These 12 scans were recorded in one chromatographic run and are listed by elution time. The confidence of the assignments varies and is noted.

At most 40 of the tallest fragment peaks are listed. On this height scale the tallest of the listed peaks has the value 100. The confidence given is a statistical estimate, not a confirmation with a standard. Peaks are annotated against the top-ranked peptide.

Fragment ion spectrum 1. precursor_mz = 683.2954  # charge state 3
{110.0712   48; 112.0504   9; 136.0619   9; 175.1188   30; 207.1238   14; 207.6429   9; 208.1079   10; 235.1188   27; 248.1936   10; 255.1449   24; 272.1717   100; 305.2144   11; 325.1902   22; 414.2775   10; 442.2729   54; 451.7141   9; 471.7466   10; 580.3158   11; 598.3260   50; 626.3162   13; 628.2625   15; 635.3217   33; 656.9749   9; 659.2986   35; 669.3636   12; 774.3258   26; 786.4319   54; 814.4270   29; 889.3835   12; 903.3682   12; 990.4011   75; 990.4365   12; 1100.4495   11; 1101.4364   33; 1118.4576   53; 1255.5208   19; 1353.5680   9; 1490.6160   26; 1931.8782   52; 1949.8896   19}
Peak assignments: y1 at 175.12 | y2 at 272.17 | y5 at 659.30 | y6 at 774.33 | y7 at 903.37 | y8 at 990.40 | y9 at 1118.46 | y10 at 1255.52 | y10++ at 628.26 | b1 at 442.27 | y2-NH3 at 255.14 | y9-H2O at 1100.45 | y9-NH3 at 1101.44 | b3-H3PO4 at 598.33 | a1 at 414.28 | internal PH-CO at 207.12 | internal PH at 235.12 | immonium H at 110.07 | cleaved tag at 305.21
Likeliest peptide: (+304.21)-HSS(+79.97)PHQSEDEEEPR [fair]; alternatively (+304.21)-HS(+79.97)SPHQSEDEEEPR [speculative]
The doubt is over which residue is modified.

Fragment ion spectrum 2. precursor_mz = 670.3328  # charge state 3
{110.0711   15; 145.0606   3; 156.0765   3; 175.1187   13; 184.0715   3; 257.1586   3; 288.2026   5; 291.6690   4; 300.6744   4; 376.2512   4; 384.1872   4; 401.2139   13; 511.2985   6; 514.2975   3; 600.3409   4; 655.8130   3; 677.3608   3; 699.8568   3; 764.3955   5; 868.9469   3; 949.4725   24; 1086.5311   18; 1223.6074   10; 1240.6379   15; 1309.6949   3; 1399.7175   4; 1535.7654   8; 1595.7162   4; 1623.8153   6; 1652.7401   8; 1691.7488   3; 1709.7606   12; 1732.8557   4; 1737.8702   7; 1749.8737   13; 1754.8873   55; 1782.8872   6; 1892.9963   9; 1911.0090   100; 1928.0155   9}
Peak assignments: y1 at 175.12 | y2 at 288.20 | b1 at 376.25 | b2++ at 257.16 | b3 at 600.34 | b3++ at 300.67 | y5-H3PO4 at 511.30 | y13-H3PO4 at 1240.64 | y15-H3PO4++ at 699.86 | y16-H3PO4 at 1535.77 | b3-H2O++ at 291.67 | b15-H3PO4 at 1623.82 | b16-H3PO4++ at 868.95 | immonium H at 110.07
Likeliest peptide: (+304.21)-AHSAPGSGTSSRPGS(+79.97)IR [fair]; alternatively (+304.21)-AHSAPGSGTSS(+79.97)RPGSIR [speculative]; alternatively (+304.21)-AHSAPGSGTS(+79.97)SRPGSIR [speculative]; alternatively (+304.21)-AHSAPGS(+79.97)GTSSRPGSIR [speculative]
The doubt is over which residue is modified.

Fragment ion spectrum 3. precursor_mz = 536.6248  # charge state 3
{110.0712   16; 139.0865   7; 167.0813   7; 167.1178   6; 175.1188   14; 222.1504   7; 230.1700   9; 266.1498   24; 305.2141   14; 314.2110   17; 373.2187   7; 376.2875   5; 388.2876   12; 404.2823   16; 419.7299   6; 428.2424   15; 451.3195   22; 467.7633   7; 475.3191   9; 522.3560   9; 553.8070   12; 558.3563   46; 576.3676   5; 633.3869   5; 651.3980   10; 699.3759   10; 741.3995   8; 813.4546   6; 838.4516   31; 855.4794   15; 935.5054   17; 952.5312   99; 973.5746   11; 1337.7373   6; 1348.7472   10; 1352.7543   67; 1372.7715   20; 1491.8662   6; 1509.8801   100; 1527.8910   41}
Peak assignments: y1 at 175.12 | y3 at 373.22 | y8 at 855.48 | y8++ at 428.24 | y9 at 952.53 | b1 at 404.28 | b2 at 475.32 | y7-NH3 at 741.40 | y8-NH3 at 838.45 | y8-NH3++ at 419.73 | y9-NH3 at 935.51 | y9-H2O++ at 467.76 | y11-H3PO4++ at 553.81 | b3-H3PO4 at 558.36 | a1 at 376.29 | cleaved tag at 305.21
Likeliest peptide: (+304.21)-VAT(+79.97)PPGATRPTR [firm]
Matched intensity: 43% | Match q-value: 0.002

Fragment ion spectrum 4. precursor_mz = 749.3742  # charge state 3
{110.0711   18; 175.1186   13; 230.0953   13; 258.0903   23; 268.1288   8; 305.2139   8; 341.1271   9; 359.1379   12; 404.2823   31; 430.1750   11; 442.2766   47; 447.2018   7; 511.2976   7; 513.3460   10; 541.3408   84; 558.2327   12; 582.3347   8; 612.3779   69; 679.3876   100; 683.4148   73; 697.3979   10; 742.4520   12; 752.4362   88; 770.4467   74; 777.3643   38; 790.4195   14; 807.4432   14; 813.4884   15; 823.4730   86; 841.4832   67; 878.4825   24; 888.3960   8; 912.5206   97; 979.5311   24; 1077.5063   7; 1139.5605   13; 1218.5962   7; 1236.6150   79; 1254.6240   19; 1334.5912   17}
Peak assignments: y1 at 175.12 | y4 at 442.28 | y7 at 777.36 | y10 at 1077.51 | y12 at 1334.59 | b1 at 404.28 | b2 at 541.34 | b3 at 612.38 | b4 at 683.41 | b5 at 770.45 | b6 at 841.48 | b7 at 912.52 | y5-H3PO4 at 511.30 | y6-H3PO4 at 582.33 | y7-H3PO4 at 679.39 | y8-H3PO4 at 807.44 | y8-NH3 at 888.40 | y9-H3PO4 at 878.48 | y10-H3PO4 at 979.53 | y11-H3PO4 at 1139.56 | y12-H3PO4 at 1236.62 | b5-H2O at 752.44 | b6-H2O at 823.47 | a2 at 513.35 | a5 at 742.45 | a6 at 813.49 | internal PC(+57.02)-CO at 230.10 | internal PC(+57.02) at 258.09 | internal PC(+57.02)T-H2O at 341.13 | internal PC(+57.02)T at 359.14 | internal APC(+57.02)T at 430.18 | internal PC(+57.02)TAQ at 558.23 | immonium H at 110.07 | cleaved tag at 305.21
Likeliest peptide: (+304.21)-VHAASAAPC(+57.02)TAQPAS(+79.97)PVAR [firm]
Matched intensity: 95% | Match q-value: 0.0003

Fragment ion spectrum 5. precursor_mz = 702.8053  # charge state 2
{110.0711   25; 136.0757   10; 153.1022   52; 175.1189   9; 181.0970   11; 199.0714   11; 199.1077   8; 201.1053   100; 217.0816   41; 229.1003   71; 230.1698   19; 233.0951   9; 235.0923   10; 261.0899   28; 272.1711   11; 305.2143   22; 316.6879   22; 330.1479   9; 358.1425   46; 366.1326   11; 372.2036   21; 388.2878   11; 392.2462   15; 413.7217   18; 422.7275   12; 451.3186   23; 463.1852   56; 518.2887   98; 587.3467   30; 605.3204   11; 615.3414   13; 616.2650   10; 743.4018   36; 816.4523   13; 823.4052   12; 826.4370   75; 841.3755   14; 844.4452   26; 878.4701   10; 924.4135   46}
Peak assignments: y2 at 235.09 | y3 at 366.13 | y4 at 463.19 | b1 at 392.25 | b3 at 616.27 | b5 at 841.38 | y2-H2O at 217.08 | b3-H3PO4 at 518.29 | b4-H3PO4 at 615.34 | b5-H3PO4 at 743.40 | b6-H3PO4 at 844.45 | b6-H2O at 924.41 | internal TPM at 330.15 | internal PME at 358.14 | cleaved tag at 305.21
Likeliest peptide: (+304.21)-SGS(+79.97)PQTPMES [firm]
Matched intensity: 42% | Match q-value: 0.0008

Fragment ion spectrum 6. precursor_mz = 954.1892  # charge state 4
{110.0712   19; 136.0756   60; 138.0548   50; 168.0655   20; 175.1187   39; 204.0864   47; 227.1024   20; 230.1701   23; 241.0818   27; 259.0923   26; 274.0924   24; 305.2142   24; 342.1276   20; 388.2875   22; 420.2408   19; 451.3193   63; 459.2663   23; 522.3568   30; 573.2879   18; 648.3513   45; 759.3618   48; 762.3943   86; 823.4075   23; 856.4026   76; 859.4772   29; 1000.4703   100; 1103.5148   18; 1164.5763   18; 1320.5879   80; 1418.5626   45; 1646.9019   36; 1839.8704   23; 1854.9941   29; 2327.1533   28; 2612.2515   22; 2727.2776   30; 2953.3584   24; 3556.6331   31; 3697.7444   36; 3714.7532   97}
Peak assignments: y1 at 175.12 | y4 at 459.27 | y9 at 1000.47 | y12 at 1646.90 | y13++ at 859.48 | y14 at 1854.99 | y18++ at 1164.58 | b1 at 420.24 | b3 at 648.35 | b4 at 762.39 | b7 at 1103.51 | internal PED at 342.13 | immonium H at 110.07 | cleaved tag at 305.21
Likeliest peptide: (+304.21)-DLDNPEDTDS(+79.97)PTC(+57.02)DHATK(+304.21)LPEAEDNVAR [fair]; alternatively (+304.21)-DLDNPEDT(+79.97)DSPTC(+57.02)DHATK(+304.21)LPEAEDNVAR [speculative]
The doubt is over which residue is modified.

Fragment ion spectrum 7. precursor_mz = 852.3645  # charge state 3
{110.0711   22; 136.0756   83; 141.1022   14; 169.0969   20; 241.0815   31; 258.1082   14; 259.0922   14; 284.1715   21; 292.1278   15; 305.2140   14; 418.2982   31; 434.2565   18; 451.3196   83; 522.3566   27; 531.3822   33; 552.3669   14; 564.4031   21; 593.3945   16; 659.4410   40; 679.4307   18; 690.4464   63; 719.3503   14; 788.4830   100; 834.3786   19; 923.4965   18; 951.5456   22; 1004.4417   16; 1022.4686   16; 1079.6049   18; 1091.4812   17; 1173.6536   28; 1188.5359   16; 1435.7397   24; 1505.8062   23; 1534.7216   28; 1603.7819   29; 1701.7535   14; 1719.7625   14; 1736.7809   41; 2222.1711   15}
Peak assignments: y1 at 451.32 | y2 at 564.40 | y3 at 679.43 | y5 at 923.50 | b7-H3PO4 at 1022.47 | cleaved tag at 305.21
Likeliest peptide: (+304.21)-GSTES(+79.97)C(+57.02)NTT(+79.97)TEDEDLK(+304.21) [speculative]; alternatively (+304.21)-GSTES(+79.97)C(+57.02)NTTT(+79.97)EDEDLK(+304.21) [speculative]; alternatively (+304.21)-GS(+79.97)TESC(+57.02)NTT(+79.97)TEDEDLK(+304.21) [speculative]; alternatively (+304.21)-GSTES(+79.97)C(+57.02)NT(+79.97)TTEDEDLK(+304.21) [speculative]
The doubt is over which residue is modified.

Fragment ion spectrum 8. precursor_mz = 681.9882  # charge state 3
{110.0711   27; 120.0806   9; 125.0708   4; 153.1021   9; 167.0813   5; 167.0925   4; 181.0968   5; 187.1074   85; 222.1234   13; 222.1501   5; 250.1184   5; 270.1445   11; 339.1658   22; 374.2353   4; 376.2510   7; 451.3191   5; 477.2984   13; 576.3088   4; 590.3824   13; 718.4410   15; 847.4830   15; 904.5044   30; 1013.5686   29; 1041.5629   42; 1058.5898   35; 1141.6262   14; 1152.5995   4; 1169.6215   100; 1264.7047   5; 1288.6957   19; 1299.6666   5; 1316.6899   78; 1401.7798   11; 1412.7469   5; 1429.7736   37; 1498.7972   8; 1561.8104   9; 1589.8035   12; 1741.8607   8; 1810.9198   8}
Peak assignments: y2 at 187.11 | b1 at 376.25 | b2 at 477.30 | b3 at 590.38 | b4 at 718.44 | b5 at 847.48 | b6 at 904.50 | b7 at 1041.56 | b8 at 1169.62 | b9 at 1316.69 | b10 at 1429.77 | b11 at 1589.80 | y3-H3PO4 at 270.14 | b8-NH3 at 1152.60 | b8-H2O++ at 576.31 | b9-NH3 at 1299.67 | b10-NH3 at 1412.75 | a7 at 1013.57 | a8 at 1141.63 | a9 at 1288.70 | a10 at 1401.78 | a11 at 1561.81 | immonium H at 110.07 | immonium F at 120.08
Likeliest peptide: (+304.21)-ATLQEGHQFLC(+57.02)ST(+79.97)PA [fair]; alternatively (+304.21)-ATLQEGHQFLC(+57.02)S(+79.97)TPA [speculative]
The doubt is over which residue is modified.

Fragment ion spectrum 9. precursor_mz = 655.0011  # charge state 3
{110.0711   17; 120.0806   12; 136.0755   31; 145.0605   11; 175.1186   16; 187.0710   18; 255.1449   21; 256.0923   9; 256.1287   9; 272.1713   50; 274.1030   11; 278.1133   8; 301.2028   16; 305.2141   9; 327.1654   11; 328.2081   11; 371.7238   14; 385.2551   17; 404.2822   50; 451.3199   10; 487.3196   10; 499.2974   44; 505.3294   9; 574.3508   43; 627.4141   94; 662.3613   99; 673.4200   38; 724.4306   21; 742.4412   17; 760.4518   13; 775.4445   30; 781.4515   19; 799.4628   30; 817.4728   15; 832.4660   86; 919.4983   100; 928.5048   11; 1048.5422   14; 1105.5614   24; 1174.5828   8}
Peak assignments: y1 at 175.12 | y2 at 272.17 | y3 at 385.26 | y4 at 499.30 | y5 at 662.36 | y6 at 775.44 | y7 at 832.47 | y8 at 919.50 | y9 at 1048.54 | y10 at 1105.56 | b1 at 404.28 | b2 at 505.33 | y2-NH3 at 255.14 | y11-H2O at 1174.58 | b2-H2O at 487.32 | b3-H3PO4 at 574.35 | b4-H3PO4 at 673.42 | b5-H3PO4 at 760.45 | b6-H3PO4 at 817.47 | internal SG at 145.06 | internal GE at 187.07 | internal SGE-H2O at 256.09 | internal SGE at 274.10 | internal YN at 278.11 | immonium Y at 136.08 | cleaved tag at 305.21
Likeliest peptide: (+304.21)-VTS(+79.97)VSGESGLYNLPR [good]; alternatively (+304.21)-VTSVS(+79.97)GESGLYNLPR [speculative]
The doubt is over which residue is modified.
Matched intensity: 73% | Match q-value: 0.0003

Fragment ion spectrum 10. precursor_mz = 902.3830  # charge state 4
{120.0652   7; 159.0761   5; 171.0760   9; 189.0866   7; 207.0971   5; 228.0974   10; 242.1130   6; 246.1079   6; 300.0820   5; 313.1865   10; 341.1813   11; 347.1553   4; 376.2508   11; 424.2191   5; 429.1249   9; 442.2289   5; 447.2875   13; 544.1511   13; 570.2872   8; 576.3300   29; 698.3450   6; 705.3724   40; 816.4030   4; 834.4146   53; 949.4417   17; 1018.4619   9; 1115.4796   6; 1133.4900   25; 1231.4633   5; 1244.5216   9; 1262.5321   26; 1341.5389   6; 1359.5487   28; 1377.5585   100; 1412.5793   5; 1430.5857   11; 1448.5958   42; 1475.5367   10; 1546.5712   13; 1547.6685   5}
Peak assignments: y1 at 120.07 | y2 at 207.10 | b1 at 376.25 | b2 at 447.29 | b3 at 576.33 | b4 at 705.37 | b5 at 834.41 | b6 at 949.44 | b8 at 1231.46 | b10 at 1475.54 | b11 at 1546.57 | y2-H2O at 189.09 | y3-H2O at 246.11 | y4-H2O at 347.16 | b5-H2O at 816.40 | b7-H3PO4 at 1018.46 | b8-H3PO4 at 1133.49 | b9-H3PO4 at 1262.53 | b10-H3PO4 at 1377.56 | b11-H3PO4 at 1448.60 | b12-H3PO4 at 1547.67 | internal TG at 159.08 | internal PSG at 242.11 | internal PSGV at 341.18 | internal PSGVT at 442.23
Likeliest peptide: (+304.21)-AAEEEDS(+79.97)DEDAVLAPSGVTGAGAGDDGDGQATGST [good]
Matched intensity: 76% | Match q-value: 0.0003

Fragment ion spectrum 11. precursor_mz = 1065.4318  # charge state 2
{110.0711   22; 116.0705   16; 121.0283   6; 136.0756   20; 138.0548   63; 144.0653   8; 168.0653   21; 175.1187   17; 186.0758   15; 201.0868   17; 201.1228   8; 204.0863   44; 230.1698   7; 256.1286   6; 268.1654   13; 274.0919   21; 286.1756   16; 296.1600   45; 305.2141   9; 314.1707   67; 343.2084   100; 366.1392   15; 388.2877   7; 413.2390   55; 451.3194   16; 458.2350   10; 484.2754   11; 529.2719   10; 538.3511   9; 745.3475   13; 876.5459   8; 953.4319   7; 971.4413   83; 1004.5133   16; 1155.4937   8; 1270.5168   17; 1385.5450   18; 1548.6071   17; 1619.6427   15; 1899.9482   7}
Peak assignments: y1 at 175.12 | y3 at 343.21 | y4 at 458.24 | y5 at 529.27 | y7 at 745.35 | y9 at 971.44 | b2 at 201.09 | b3 at 314.17 | b4 at 413.24 | b5 at 484.28 | y9-H2O at 953.43 | y11-H3PO4 at 1155.49 | y12-H3PO4 at 1270.52 | y13-H3PO4 at 1385.55 | y14-H3PO4 at 1548.61 | y15-H3PO4 at 1619.64 | b3-H2O at 296.16 | a3 at 286.18 | internal SL at 201.12 | immonium Y at 136.08
Likeliest peptide: (+42.01)-ASLVAYDDS(+79.97)DPESEADPAR [firm]
Matched intensity: 63% | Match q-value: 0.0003

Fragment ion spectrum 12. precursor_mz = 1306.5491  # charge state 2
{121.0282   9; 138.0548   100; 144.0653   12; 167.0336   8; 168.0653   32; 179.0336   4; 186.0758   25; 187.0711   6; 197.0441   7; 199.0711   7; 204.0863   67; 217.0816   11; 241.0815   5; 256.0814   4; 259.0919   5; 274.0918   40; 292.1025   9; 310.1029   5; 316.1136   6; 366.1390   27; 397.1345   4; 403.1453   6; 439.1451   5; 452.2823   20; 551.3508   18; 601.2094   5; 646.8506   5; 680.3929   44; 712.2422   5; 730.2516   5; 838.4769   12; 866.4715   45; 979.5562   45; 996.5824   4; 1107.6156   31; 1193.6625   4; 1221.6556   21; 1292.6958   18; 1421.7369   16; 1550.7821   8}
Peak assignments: b1 at 452.28 | b2 at 551.35 | b3 at 680.39 | b4 at 866.47 | b5 at 979.56 | b6 at 1107.62 | b7 at 1221.66 | b8 at 1292.70 | b9 at 1421.74 | b10 at 1550.78 | y2-H2O at 217.08 | y4-H2O at 403.15 | a4 at 838.48 | a7 at 1193.66 | internal EGE at 316.11
Likeliest peptide: (+304.21)-FVEWLQNAEEES(+79.97)ESEGEES [tentative]; alternatively (+304.21)-FVEWLQNAEEESES(+79.97)EGEES [speculative]
The doubt is over which residue is modified.

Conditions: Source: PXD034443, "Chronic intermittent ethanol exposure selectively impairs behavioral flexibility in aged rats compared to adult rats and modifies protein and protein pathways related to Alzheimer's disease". This sample is of Rattus norvegicus origin. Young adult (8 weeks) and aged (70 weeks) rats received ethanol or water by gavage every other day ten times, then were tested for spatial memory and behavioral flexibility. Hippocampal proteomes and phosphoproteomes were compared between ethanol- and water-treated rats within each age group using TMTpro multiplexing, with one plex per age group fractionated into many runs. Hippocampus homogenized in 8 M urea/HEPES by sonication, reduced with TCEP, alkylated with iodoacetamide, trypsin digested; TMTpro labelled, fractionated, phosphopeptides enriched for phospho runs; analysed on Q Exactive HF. Recorded for this sample: material: hippocampus; time: young adult (8 weeks old at start); extract: phosphopeptide enrichment; tmt mix: ethanol gavage and water gavage rats; fraction: 3. Digestion: trypsin. Acquisition instrument: Q Exactive HF.